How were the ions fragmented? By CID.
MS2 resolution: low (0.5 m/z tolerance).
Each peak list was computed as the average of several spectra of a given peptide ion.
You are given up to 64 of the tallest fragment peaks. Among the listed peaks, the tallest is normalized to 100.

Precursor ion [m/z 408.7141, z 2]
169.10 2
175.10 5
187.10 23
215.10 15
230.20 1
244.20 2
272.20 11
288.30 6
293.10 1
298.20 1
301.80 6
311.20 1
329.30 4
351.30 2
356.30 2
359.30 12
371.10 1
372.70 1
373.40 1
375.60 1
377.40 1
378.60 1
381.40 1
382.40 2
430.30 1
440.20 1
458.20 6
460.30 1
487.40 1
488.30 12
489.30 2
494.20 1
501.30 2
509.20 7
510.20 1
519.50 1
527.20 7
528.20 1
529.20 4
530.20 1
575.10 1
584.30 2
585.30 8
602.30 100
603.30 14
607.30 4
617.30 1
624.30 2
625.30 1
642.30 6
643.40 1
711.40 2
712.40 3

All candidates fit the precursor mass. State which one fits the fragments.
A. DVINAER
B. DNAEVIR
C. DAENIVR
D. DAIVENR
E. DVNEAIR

Answer: E
Matched b and y ions: 8 for A, 7 for B, 6 for C, 5 for D and 13 for E.

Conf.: 99%
Identified fragments:
175.10 y1
288.30 y2
359.30 y3
488.30 y4
602.30 y5
301.80 y5++
215.10 b2
458.20 b4
529.20 b5
642.30 b6
585.30 y5-NH3
624.30 b6-H2O
187.10 a2
489.30 y4 isotope
530.20 b5 isotope
603.30 y5 isotope
643.40 b6 isotope